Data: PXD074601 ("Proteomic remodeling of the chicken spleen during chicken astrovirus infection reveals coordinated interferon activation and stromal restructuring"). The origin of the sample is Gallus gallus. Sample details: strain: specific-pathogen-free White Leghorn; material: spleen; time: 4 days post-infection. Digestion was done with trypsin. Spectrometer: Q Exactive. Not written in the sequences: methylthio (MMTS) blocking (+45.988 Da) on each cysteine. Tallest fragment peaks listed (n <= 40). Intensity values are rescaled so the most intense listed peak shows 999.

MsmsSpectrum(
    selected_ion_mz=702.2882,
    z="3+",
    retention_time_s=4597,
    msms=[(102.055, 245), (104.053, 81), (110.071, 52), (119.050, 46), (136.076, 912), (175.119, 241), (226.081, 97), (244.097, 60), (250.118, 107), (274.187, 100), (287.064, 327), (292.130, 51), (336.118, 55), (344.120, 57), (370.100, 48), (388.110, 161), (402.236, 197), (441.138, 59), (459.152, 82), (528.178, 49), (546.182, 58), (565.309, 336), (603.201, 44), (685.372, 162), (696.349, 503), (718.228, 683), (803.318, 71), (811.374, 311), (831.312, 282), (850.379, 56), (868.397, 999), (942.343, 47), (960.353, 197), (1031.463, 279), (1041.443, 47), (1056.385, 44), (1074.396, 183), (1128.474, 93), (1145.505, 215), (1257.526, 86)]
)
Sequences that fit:
1. CHTASGDIENYGDMYQVR [0.99]
Modified residues: only the fixed ones | Chemical formula: C86H129N25O31S3 | Calculated monoisotopic mass: 2103.8448 Da | Precursor error: -1.0 ppm | Matched intensity: 89% | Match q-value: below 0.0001 | Order taken from the database: C1-H2, Y15-Q16
Marked peaks: 868.397 (y7); 136.076 (immonium Y); 718.228 (b7); 696.349 (y5); 565.309 (y4); 287.064 (b2); 811.374 (y6); 831.312 (b8); 1031.463 (y8); 102.055 (immonium E); 175.119 (y1); 1145.505 (y9); 960.353 (b9); 1074.396 (b10); 388.110 (b3); 274.187 (y2); 1128.474 (y9-17); 1257.526 (y10-17); 459.152 (b4); 104.053 (immonium M); 803.318 (a8); 441.138 (b4-18); 546.182 (b5); 336.118 (internal-YGD); 110.071 (immonium H); 292.130 (internal-YQ); 370.100 (b3-18); 942.343 (b9-18); 1056.385 (b10-18); 603.201 (b6)